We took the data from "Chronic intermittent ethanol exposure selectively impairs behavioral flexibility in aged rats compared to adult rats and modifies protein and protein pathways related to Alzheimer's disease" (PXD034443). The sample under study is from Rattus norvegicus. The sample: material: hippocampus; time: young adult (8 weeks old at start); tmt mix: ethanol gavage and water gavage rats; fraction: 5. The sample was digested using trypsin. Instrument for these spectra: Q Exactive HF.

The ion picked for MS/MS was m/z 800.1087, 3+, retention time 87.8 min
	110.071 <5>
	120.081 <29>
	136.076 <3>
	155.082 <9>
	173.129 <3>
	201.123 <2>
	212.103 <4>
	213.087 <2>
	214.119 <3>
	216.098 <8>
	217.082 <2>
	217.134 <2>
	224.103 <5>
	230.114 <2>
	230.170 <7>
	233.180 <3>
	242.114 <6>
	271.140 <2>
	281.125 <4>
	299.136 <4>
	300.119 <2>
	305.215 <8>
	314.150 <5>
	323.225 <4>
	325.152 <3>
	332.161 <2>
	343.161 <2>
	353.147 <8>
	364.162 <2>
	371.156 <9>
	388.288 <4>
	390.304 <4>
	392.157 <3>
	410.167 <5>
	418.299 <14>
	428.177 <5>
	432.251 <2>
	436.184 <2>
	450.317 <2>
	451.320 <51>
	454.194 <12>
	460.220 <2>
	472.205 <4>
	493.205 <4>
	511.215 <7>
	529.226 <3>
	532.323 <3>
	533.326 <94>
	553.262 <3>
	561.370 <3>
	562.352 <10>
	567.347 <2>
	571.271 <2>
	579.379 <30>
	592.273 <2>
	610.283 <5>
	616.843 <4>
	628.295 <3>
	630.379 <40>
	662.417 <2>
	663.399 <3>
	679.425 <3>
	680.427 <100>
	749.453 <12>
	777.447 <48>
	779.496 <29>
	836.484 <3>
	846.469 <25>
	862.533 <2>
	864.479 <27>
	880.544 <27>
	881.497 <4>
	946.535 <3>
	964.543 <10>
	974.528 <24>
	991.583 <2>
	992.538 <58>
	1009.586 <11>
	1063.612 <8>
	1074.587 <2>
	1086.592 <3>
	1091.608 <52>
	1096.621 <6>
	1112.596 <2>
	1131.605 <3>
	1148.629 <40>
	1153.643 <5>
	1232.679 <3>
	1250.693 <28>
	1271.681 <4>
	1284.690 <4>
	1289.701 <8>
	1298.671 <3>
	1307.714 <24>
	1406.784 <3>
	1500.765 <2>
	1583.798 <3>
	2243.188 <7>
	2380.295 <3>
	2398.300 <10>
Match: [TMTpro]-LDPFSQVGPGSETVTQK[TMTpro]
Estimated confidence: 99%
Not ruled out: -
Molecular formula: C94[13C]14H174N22[15N]4O34
Calculated monoisotopic mass: 2397.3037 Da
Precursor error: +0.2 ppm
Intensity explained: 86%
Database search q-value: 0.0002
Residues whose order the peaks leave open: none
Peak annotations: 680.427 y3; 533.326 b2; 992.538 b6; 1091.608 b7; 451.320 y1; 777.447 b4; 630.379 b3; 1148.629 b8; 579.379 y2; 120.081 imm(F); 779.496 y4; 1250.693 y9; 864.479 b5; 880.544 y5; 846.469 b5-H2O; 1307.714 y10; 974.528 b6-H2O; 418.299 b1; 749.453 a4; 1009.586 y6; 562.352 y2-NH3; 2398.300 precursor; 964.543 a6; 155.082 int(GP); 371.156 int(PGSE); 1289.701 y10-H2O; 305.215 cleaved tag; 1063.612 a7; 216.098 int(SQ); 242.114 int(PGS); 1096.621 y7; 224.103 int(PGS-H2O); 1153.643 y8; 314.150 int(PFS-H2O); 212.103 int(GPG); 616.843 y9-H2O++; 472.205 int(PGSET); 299.136 int(GPGS); 1284.690 b10-H2O; 390.304 a1; 173.129 int(TV-CO); 561.370 y2-H2O; 1232.679 y9-H2O; 1131.605 b8-NH3; 836.484 a5; 1406.784 y11; 663.399 y3-NH3; 201.123 int(TV); 862.533 y5-H2O; 1500.765 b12-H2O; 662.417 y3-H2O; 1074.587 b7-NH3; 230.114 int(TQ); 460.220 int(PFSQ); 571.271 int(PGSETV); 991.583 y6-H2O; 217.082 int(SE); 332.161 int(PFS); 213.087 int(DP)